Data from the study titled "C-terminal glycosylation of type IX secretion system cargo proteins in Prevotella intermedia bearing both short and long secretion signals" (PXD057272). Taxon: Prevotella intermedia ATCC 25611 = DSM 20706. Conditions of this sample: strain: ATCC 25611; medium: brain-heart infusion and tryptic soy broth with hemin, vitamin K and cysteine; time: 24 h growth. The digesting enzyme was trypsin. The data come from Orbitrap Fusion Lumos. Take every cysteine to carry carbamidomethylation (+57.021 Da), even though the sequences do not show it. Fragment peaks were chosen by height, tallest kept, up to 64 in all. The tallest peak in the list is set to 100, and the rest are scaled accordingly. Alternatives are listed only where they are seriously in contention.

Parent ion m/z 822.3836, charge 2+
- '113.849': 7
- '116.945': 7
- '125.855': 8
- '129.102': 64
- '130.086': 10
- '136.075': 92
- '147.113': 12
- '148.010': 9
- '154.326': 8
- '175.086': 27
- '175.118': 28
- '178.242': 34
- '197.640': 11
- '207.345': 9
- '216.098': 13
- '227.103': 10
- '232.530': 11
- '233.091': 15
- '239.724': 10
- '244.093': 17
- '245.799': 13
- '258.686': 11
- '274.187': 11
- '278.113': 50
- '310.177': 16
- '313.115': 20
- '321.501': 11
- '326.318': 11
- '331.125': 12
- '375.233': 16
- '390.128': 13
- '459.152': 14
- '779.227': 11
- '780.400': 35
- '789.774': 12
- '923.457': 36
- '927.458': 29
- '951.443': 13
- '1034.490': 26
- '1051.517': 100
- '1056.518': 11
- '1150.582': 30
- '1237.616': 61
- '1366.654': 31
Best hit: YNESVQE(me)YNQTVR, fairly high
Monoisotopic mass: 1642.7587 Da
Precursor error: -3.7 ppm
Bonds covered: 9 of 12
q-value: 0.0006
Neutral mass: 1642.753 Da
Interpreted peaks: y8 at 1051.517; Y immonium at 136.075; y10 at 1237.616; b2 at 278.113; y7 at 923.457; y6 at 780.400; y11 at 1366.654; y9 at 1150.582; y1 at 175.118; y8-NH3 at 1034.490; internal-NES-H2O at 313.115; internal-NE at 244.093; y3 at 375.233; b3-NH3 at 390.128; internal-NE-CO at 216.098; internal-NES at 331.125; y2 at 274.187